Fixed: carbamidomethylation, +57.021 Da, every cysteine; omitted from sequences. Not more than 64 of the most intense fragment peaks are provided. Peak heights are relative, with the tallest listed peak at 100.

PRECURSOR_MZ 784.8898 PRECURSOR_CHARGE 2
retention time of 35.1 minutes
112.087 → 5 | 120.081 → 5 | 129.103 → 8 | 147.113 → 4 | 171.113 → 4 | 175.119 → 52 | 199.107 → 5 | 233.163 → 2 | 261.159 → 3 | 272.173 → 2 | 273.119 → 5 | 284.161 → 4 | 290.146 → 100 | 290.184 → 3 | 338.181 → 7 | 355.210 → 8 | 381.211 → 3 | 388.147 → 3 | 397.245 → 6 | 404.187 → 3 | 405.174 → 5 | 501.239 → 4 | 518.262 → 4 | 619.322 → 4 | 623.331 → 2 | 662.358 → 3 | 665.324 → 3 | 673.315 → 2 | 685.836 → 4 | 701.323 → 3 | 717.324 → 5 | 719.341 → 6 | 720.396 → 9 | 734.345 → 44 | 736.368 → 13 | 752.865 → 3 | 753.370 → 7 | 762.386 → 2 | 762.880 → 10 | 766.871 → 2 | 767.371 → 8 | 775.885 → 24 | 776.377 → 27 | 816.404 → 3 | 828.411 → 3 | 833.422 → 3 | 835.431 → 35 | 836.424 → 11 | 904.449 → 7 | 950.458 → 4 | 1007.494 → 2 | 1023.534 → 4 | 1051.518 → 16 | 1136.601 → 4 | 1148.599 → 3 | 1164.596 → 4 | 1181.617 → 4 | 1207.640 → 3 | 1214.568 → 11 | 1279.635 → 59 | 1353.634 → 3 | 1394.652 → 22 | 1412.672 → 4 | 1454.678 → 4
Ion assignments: 112.087 -> imm(R-17) | 120.081 -> imm(F) | 171.113 -> a2 | 175.119 -> y1 | 199.107 -> b2 | 233.163 -> internal-FL-28 | 261.159 -> internal-FL | 273.119 -> y2-17 | 290.146 -> y2 | 338.181 -> b3-17 | 355.210 -> b3 | 388.147 -> y3-17 | 405.174 -> y3 | 501.239 -> b4-17 | 518.262 -> b4 | 619.322 -> b5 | 665.324 -> y5 | 685.836 -> y11^2 | 717.324 -> b6-17 | 719.341 -> y6-17 | 734.345 -> b6 | 736.368 -> y6 | 775.885 -> parent-18^2 | 776.377 -> parent-17^2 | 816.404 -> b7-17 | 833.422 -> b7 | 835.431 -> y7 | 904.449 -> b8 | 950.458 -> y8 | 1051.518 -> b9 | 1136.601 -> a10 | 1164.596 -> b10 | 1214.568 -> y10 | 1279.635 -> b11 | 1353.634 -> y11-17 | 1394.652 -> b12 | 1454.678 -> y12-17
Sequence: PTRYTDVAFLDDR
How sure: 0.99
Mods: none
Elemental formula: C69H105N19O23
Error: +1.3 ppm
Share of listed intensity explained: 81%
Bonds covered: 11 of 12
Residues the ladder does not order: P1-T2

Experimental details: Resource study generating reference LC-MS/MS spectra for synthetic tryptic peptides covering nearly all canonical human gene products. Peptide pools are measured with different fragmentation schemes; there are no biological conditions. Experimental condition: run type: standard. Fragmentation technique: HCD. Sample: chemically synthesised peptides.